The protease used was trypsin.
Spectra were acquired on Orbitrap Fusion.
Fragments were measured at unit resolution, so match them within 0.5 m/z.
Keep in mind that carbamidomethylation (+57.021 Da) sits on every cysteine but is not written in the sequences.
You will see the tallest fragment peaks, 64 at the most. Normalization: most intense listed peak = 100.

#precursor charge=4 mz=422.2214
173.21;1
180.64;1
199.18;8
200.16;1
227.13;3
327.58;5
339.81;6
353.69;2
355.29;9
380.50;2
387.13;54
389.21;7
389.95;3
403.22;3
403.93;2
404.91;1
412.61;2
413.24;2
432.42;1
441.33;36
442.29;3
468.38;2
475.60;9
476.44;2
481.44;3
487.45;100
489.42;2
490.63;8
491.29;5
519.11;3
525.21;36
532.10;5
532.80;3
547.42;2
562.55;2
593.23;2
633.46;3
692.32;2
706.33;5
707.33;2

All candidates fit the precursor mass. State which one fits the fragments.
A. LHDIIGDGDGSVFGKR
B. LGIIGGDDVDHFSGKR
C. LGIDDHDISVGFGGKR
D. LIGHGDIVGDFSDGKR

LIGHGDIVGDFSDGKR, choice D.

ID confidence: 0.99
Matched peaks: 199.18 (a2); 227.13 (b2); 355.29 (y6++); 441.33 (y8++); 487.45 (y14+++); 490.63 (y9++); 525.21 (y15+++); 593.23 (b6); 633.46 (y12++); 706.33 (b7); 707.33 (b7 M+1)